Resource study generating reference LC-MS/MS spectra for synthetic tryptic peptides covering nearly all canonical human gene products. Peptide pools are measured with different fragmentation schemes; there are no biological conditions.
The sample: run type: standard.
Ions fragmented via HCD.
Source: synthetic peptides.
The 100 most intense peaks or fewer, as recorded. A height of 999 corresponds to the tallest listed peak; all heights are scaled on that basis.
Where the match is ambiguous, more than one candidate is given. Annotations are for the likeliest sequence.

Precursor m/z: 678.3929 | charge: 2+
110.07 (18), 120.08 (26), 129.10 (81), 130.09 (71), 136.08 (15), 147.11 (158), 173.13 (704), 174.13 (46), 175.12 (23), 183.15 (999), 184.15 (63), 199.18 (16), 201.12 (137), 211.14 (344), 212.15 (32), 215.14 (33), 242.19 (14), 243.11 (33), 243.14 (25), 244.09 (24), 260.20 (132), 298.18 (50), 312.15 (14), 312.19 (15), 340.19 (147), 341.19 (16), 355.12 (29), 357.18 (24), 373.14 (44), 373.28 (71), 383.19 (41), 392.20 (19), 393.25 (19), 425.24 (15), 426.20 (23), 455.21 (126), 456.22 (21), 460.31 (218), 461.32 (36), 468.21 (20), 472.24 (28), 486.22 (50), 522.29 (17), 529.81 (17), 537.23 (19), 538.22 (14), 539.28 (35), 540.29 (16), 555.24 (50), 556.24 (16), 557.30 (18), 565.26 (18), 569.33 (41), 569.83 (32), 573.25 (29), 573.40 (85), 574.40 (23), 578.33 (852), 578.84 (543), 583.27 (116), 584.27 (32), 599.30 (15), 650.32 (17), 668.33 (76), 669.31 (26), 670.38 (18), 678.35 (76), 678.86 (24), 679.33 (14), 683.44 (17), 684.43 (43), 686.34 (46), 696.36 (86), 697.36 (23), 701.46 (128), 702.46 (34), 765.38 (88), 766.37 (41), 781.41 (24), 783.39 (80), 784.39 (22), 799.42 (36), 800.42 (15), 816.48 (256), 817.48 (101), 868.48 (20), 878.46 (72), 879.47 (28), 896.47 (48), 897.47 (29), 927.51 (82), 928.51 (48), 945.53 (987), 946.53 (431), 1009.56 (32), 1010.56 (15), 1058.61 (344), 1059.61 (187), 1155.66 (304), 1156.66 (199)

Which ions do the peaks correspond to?
129.10	y_1-H2O
130.09	y_1-NH3
147.11	y_1
173.13	a_2
174.13	a_2 isotope
183.15	LP-CO internal
184.15	LP-CO internal isotope
201.12	b_2
211.14	LP internal
212.15	LP internal isotope
215.14	IE-CO internal
242.19	y_2-H2O
243.14	IE internal
244.09	DQ internal
260.20	y_2
298.18	b_3
340.19	PIE internal
341.19	PIE internal isotope
355.12	EDQ-H2O internal
357.18	DQI internal
373.14	EDQ internal
373.28	y_3
393.25	b_4-H2O
455.21	PIED internal
456.22	PIED internal isotope
460.31	y_4
461.32	y_4 isotope
486.22	IEDQ internal
522.29	b_5-H2O
529.81	y_9 2+
569.33	y_10-H2O 2+
569.83	y_10-H2O 2+ isotope
573.40	y_5
574.40	y_5 isotope
578.33	y_10 2+
578.84	y_10 2+ isotope
583.27	PIEDQ internal
584.27	PIEDQ internal isotope
683.44	y_6-H2O
684.43	y_6-NH3
696.36	PIEDQI internal
697.36	PIEDQI internal isotope
701.46	y_6
702.46	y_6 isotope
765.38	b_7-H2O
783.39	b_7
784.39	b_7 isotope
816.48	y_7
817.48	y_7 isotope
868.48	a_8
878.46	b_8-H2O
879.47	b_8-H2O isotope
896.47	b_8
897.47	b_8 isotope
927.51	y_8-H2O
928.51	y_8-H2O isotope
945.53	y_8
946.53	y_8 isotope
1058.61	y_9
1059.61	y_9 isotope
1155.66	y_10
1156.66	y_10 isotope

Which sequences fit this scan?
SLPIEDQISLLK
Confidence: very strong

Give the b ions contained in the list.
b2, b3, b7 and b8.